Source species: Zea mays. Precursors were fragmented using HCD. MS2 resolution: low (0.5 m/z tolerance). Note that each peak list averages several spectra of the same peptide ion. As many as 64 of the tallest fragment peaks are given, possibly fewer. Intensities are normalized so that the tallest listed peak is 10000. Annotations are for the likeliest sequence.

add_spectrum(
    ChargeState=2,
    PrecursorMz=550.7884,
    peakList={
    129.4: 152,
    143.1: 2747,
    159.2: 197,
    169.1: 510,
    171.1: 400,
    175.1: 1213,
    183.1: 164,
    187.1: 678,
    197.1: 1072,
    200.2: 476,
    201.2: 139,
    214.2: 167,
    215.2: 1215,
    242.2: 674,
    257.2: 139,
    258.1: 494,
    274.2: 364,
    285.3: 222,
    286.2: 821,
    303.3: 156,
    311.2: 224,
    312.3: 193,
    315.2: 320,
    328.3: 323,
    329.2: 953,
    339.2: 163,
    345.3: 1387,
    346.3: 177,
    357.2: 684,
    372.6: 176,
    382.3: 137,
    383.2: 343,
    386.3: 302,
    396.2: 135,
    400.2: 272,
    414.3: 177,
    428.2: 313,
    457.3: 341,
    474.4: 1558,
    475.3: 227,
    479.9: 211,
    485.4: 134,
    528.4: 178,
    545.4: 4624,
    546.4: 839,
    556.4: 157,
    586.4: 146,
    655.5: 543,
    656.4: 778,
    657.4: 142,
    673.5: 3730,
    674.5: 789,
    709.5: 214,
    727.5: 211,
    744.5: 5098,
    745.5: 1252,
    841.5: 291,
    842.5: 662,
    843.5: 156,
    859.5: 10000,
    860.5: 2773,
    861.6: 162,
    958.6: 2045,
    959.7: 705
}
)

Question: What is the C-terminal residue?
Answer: R, that is, arginine.

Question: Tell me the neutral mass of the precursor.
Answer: Applying (m/z − 1.00728) × 2 yields 1099.562 Da.

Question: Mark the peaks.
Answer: y1 (175.1), y2 (274.2), y3 (345.3), y4 (474.4), y5 (545.4), y6 (673.5), y7 (744.5), y8 (859.5), y9 (958.6), y9^2 (479.9), b2 (143.1), b3 (242.2), b4 (357.2), b5 (428.2), b6 (556.4), y4-NH3 (457.3), y6-H2O (655.5), y6-NH3 (656.4), y7-NH3 (727.5), y8-H2O (841.5), y8-NH3 (842.5), a4 (329.2), y4 13C (475.3), y5 13C (546.4), y6-NH3 13C (657.4), y6 13C (674.5), y7 13C (745.5), y8-NH3 13C (843.5), y8 13C (860.5), y9 13C (959.7)

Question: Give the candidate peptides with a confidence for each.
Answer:
1. AAVDAQAEAVR [99%]